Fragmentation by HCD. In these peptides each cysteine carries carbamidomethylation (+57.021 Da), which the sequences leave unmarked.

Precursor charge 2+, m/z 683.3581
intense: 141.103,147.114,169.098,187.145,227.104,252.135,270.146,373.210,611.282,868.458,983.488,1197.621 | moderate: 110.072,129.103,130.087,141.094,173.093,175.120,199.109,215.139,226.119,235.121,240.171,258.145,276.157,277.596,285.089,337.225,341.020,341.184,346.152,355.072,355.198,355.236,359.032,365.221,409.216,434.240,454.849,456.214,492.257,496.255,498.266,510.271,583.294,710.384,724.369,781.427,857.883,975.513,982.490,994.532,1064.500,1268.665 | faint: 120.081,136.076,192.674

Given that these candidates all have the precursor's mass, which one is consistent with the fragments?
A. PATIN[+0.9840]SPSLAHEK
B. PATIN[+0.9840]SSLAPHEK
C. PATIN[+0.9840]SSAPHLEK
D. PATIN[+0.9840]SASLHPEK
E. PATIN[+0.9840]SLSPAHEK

The answer is D, PATIN[+0.9840]SASLHPEK.

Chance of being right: 0.99
Ions assigned:
- 373.210: y3
- 141.103: a2
- 169.098: b2
- 983.488: y9
- 270.146: b3
- 252.135: b3-H2O
- 868.458: y8
- 187.145: internal-TI-CO
- 227.104: internal-PE
- 1197.621: y11
- 147.114: y1
- 710.384: y6
- 510.271: y4
- 199.109: internal-PE-CO
- 781.427: y7
- 110.072: Imm-H
- 492.257: y4-H2O
- 129.103: y1-H2O
- 365.221: b4-H2O
- 235.121: internal-HP
- 1268.665: y12
- 355.198: y3-H2O
- 215.139: internal-TI
- 173.093: internal-AT
- 258.145: y2-H2O
- 276.157: y2
- 130.087: y1-NH3